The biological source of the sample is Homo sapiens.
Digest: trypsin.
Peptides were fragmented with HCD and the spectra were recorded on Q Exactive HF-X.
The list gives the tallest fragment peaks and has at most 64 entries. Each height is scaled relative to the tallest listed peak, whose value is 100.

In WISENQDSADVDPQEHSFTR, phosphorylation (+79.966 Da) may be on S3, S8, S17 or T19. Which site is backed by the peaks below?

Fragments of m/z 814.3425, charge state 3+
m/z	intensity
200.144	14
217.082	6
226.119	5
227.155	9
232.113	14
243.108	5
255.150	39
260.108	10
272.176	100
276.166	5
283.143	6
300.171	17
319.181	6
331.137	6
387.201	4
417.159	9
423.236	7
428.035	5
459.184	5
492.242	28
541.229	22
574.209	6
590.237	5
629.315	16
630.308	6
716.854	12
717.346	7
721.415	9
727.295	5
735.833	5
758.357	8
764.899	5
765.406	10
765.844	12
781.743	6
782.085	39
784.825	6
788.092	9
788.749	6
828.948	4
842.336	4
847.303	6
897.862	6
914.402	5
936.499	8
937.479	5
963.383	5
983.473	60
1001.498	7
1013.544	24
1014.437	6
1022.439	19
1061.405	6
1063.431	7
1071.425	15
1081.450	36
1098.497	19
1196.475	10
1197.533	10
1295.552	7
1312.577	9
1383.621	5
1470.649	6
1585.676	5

y2 at 276.166 and y3 at 423.236 can be matched with the modification on S17, but not with it on T19. S17 fits y8²⁺ at 541.229, y8 at 1081.450 and y9 at 1196.475; the alternative, S8, fails to. When tested against y8²⁺ at 541.229, y8 at 1081.450 and y9 at 1196.475, the placement at S17 holds and the placement at S3 does not. The answer is S17, corresponding to WISENQDSADVDPQEHS[Phospho]FTR.

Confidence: near certain, 98%
Identified fragments: 217.082 int(SE), 226.119 int(PQ), 243.108 int(NQ), 272.176 a2, 276.166 y2, 300.171 b2, 387.201 b3, 423.236 y3, 459.184 int(SENQ), 492.242 y8-H3PO4²⁺, 541.229 y8²⁺, 590.237 y4, 629.315 y5-H3PO4, 727.295 y5, 735.833 y13-H3PO4²⁺, 758.357 b6, 784.825 y13²⁺, 842.336 y14²⁺, 897.862 y15-NH3²⁺, 914.402 y16-H3PO4²⁺, 963.383 y16²⁺, 983.473 y8-H3PO4, 1022.439 y18-H3PO4²⁺, 1063.431 y8-H2O, 1071.425 y18²⁺, 1081.450 y8, 1098.497 y9-H3PO4, 1196.475 y9, 1295.552 y10, 1383.621 y12-H3PO4, 1470.649 y13-H3PO4, 1585.676 b14